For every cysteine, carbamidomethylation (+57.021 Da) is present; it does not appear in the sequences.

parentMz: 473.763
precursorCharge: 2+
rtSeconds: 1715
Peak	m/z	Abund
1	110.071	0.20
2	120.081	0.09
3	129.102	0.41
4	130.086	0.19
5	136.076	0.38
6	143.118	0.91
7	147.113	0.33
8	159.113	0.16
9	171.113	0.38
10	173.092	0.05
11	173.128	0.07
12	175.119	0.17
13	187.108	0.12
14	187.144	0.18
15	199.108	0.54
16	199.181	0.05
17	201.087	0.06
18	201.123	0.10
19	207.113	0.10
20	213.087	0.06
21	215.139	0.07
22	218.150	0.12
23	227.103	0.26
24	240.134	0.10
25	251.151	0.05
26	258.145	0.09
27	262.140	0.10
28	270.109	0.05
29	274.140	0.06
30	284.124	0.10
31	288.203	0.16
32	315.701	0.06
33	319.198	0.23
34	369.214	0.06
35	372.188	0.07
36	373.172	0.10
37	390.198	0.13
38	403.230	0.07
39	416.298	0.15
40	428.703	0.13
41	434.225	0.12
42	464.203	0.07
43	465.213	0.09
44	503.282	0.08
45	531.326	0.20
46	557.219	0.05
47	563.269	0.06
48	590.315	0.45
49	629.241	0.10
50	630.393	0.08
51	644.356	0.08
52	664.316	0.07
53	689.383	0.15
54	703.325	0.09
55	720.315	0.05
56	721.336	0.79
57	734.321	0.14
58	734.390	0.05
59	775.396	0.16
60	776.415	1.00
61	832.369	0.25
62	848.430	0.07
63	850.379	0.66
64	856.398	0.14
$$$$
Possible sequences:
#1 AVSVSIQDK [0.99]
Modifications: none; Calculated monoisotopic mass: 945.5131 Da; From protein: Protein PBDC1 (Pbdc1, Q9D0B6); Position in protein: 157-165; Species: Mus musculus; Observed mass: 945.511 Da
Fragment assignments:
  147.113 y1 +K
  262.140 y2 +D
  390.198 y3 +Q
  503.282 y4 +I
  590.315 y5 +S
  689.383 y6 +V
  776.415 y7 +S
  171.113 b2 +AV
  258.145 b3 +S
  129.102 y1-H2O
  130.086 y1-NH3
  372.188 y3-H2O
  373.172 y3-NH3
  240.134 b3-H2O
  143.118 a2
  274.140 internal SVS

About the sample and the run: This sample is of Mus musculus origin. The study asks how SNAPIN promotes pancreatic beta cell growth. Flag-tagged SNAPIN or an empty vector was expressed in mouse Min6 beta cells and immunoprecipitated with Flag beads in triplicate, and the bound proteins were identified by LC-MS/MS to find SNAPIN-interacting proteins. The sample: strain: Min6; material: pancreatic beta cell line cells; treatment: anti-Flag pull-down; extract: Flag immunoprecipitation eluate. The peptides result from digestion with trypsin. Precursors were fragmented using HCD; instrument: Orbitrap Fusion Lumos.